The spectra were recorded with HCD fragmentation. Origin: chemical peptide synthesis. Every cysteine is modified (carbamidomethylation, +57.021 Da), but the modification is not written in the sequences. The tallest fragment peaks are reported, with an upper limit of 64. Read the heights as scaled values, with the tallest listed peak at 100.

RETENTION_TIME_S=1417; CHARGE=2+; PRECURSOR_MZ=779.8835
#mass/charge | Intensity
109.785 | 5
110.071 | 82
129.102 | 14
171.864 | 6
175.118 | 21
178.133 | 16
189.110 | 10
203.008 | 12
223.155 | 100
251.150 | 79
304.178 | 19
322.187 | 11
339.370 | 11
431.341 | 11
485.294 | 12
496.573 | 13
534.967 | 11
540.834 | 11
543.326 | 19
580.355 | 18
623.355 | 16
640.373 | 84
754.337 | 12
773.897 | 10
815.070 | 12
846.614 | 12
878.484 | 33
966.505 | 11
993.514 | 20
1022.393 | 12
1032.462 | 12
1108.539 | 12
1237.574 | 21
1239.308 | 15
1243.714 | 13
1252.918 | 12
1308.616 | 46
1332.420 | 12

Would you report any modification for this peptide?
Modifications to report: none.

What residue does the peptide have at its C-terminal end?
That is arginine (R).

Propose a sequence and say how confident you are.
HLAEDDTHPPASLR (99%)

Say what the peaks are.
ion	m/z
a2	223.155
y6	640.373
Imm-H	110.071
b2	251.150
y12	1308.616
y8	878.484
y11	1237.574
y1	175.118
y9	993.514
b3-H2O	304.178
y5	543.326
y6-NH3	623.355
y10	1108.539
b3	322.187

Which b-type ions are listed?
b2 and b3.